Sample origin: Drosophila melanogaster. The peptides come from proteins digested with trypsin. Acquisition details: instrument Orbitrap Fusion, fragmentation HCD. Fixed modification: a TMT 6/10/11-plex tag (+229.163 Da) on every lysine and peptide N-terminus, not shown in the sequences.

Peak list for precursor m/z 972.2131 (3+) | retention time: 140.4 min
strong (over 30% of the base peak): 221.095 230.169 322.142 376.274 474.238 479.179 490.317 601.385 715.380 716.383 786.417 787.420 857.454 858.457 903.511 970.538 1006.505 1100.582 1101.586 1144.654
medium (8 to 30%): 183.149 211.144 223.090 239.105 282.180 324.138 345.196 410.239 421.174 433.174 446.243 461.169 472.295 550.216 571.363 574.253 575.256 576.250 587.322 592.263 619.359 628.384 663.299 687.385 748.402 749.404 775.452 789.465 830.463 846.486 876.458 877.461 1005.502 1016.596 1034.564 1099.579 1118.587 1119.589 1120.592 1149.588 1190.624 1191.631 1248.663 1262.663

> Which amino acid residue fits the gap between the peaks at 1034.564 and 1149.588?
The distance between the peaks is 115.024, which fits the residue mass of aspartate (D), 115.027.

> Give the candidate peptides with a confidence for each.
1) EIVGFQLQPLAQLVDSTGSTPQK (prob. 99%)

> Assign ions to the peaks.
230.169 cleaved tag; 282.180 int. PLA; 376.274 y1+; 410.239 int. QPLA; 472.295 b2+; 571.363 b3+; 601.385 y3+; 628.384 b4+; 775.452 b5+; 789.465 y5+; 846.486 y6+; 903.511 b6+; 1016.596 b7+; 1034.564 y8+; 1144.654 b8+; 1149.588 y9+; 1248.663 y10+

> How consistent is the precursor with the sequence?
Calc. m/z 972.2145, error -1.5 ppm.

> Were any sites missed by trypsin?
Missed sites: 0.

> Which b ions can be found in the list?
b2, b3, b4, b5, b6, b7 and b8.

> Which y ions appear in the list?
y1, y3, y5, y6, y8, y9 and y10.